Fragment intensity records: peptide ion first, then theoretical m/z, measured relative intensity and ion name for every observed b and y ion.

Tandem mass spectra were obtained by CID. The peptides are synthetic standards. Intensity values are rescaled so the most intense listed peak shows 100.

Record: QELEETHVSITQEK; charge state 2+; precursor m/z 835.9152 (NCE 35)
1) 505.26 50 [y4]
2) 618.35 20 [y5]
3) 698.34 10 [b12++]
4) 705.38 100 [y6]
5) 707.36 60 [y12++]
6) 730.33 10 [b6]
7) 762.86 40 [b13++]
8) 771.89 50 [y13++]
9) 804.45 80 [y7]
10) 941.51 40 [y8]
11) 966.45 40 [b8]
12) 1042.55 40 [y9]
13) 1166.57 10 [b10]
14) 1171.60 30 [y10]
15) 1300.64 20 [y11]
16) 1413.72 10 [y12]

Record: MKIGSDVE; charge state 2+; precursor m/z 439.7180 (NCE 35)
1) 148.06 37 [y1]
2) 215.63 13 [b4++]
3) 247.13 16 [y2]
4) 260.14 42 [b2]
5) 316.66 4 [b6++]
6) 362.16 4 [y3]
7) 366.19 11 [b7++]
8) 373.23 22 [b3]
9) 374.20 29 [y7++]
10) 430.25 33 [b4]
11) 449.19 4 [y4]
12) 506.21 14 [y5]
13) 517.28 7 [b5]
14) 619.29 100 [y6]
15) 632.31 21 [b6]
16) 731.38 96 [b7]
17) 747.39 40 [y7]

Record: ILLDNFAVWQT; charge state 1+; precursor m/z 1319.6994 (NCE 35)
1) 434.20 1 [y3]
2) 455.29 2 [b4]
3) 533.27 2 [y4]
4) 569.33 2 [b5]
5) 604.31 2 [y5]
6) 716.40 11 [b6]
7) 751.38 3 [y6]
8) 787.43 13 [b7]
9) 865.42 4 [y7]
10) 886.50 66 [b8]
11) 980.45 2 [y8]
12) 1072.58 80 [b9]
13) 1093.53 5 [y9]
14) 1200.64 100 [b10]

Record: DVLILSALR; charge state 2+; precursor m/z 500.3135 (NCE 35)
1) 175.12 9 [y1]
2) 215.10 20 [b2]
3) 288.20 20 [y2]
4) 328.19 39 [b3]
5) 359.24 20 [y3]
6) 393.27 16 [y7++]
7) 441.27 68 [b4]
8) 442.80 16 [y8++]
9) 446.27 100 [y4]
10) 554.35 77 [b5]
11) 559.36 93 [y5]
12) 641.39 18 [b6]
13) 672.44 37 [y6]
14) 712.42 9 [b7]
15) 785.52 43 [y7]
16) 825.51 14 [b8]

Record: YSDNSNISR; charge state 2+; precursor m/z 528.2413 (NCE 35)
1) 175.12 8 [y1]
2) 245.14 2 [y4++]
3) 251.10 35 [b2]
4) 262.15 47 [y2]
5) 366.13 11 [b3]
6) 375.24 20 [y3]
7) 403.19 2 [y7++]
8) 446.71 12 [y8++]
9) 480.17 16 [b4]
10) 489.28 30 [y4]
11) 567.20 6 [b5]
12) 576.31 34 [y5]
13) 681.25 4 [b6]
14) 690.35 25 [y6]
15) 794.33 10 [b7]
16) 805.38 100 [y7]
17) 881.36 3 [b8]
18) 892.41 32 [y8]

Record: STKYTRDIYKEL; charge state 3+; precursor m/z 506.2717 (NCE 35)
1) 189.09 5 [b2]
2) 195.12 2 [y3++]
3) 261.14 3 [y2]
4) 317.18 2 [b3]
5) 369.20 5 [b6++]
6) 389.24 4 [y3]
7) 390.71 2 [y6++]
8) 426.71 11 [b7++]
9) 468.76 42 [y7++]
10) 480.25 5 [b4]
11) 483.26 9 [b8++]
12) 519.28 10 [y8++]
13) 552.30 5 [y4]
14) 564.79 19 [b9++]
15) 581.29 1 [b5]
16) 600.82 80 [y9++]
17) 628.84 58 [b10++]
18) 665.39 100 [y5]
19) 693.36 47 [b11++]
20) 715.39 1 [y11++]
21) 780.41 2 [y6]
22) 852.42 2 [b7]
23) 965.51 2 [b8]
24) 1128.57 6 [b9]

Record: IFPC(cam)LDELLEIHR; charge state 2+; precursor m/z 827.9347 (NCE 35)
1) 312.18 2 [y2]
2) 425.26 3 [y3]
3) 554.30 5 [y4]
4) 649.33 1 [y10++]
5) 667.39 3 [y5]
6) 697.86 100 [y11++]
7) 746.35 1 [b6]
8) 771.39 6 [y12++]
9) 780.47 2 [y6]
10) 909.52 3 [y7]
11) 988.48 2 [b8]
12) 1024.54 4 [y8]
13) 1101.56 2 [b9]
14) 1137.63 2 [y9]
15) 1230.61 2 [b10]
16) 1343.69 2 [b11]
17) 1394.71 5 [y11]
18) 1480.75 1 [b12]

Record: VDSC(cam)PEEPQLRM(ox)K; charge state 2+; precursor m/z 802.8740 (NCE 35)
1) 450.25 5 [y3]
2) 462.17 4 [b4]
3) 563.33 4 [y4]
4) 572.29 16 [y9++]
5) 652.31 7 [y10++]
6) 688.26 4 [b6]
7) 695.83 100 [y11++]
8) 753.34 5 [y12++]
9) 788.44 36 [y6]
10) 817.30 5 [b7]
11) 917.49 7 [y7]
12) 1143.58 20 [y9]
13) 1155.50 4 [b10]
14) 1311.60 2 [b11]

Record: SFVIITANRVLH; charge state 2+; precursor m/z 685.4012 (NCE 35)
1) 235.11 21 [b2]
2) 269.16 13 [y2]
3) 334.18 47 [b3]
4) 368.23 4 [y3]
5) 405.73 3 [y7++]
6) 447.26 29 [b4]
7) 462.27 10 [y8++]
8) 501.79 11 [b9++]
9) 518.82 28 [y9++]
10) 524.33 8 [y4]
11) 551.32 3 [b10++]
12) 560.34 11 [b5]
13) 568.35 24 [y10++]
14) 607.87 1 [b11++]
15) 638.37 28 [y5]
16) 641.89 2 [y11++]
17) 661.39 4 [b6]
18) 709.41 40 [y6]
19) 732.43 1 [b7]
20) 810.46 100 [y7]
21) 923.54 64 [y8]
22) 1002.57 12 [b9]
23) 1036.63 23 [y9]
24) 1101.64 36 [b10]
25) 1135.69 3 [y10]
26) 1214.73 98 [b11]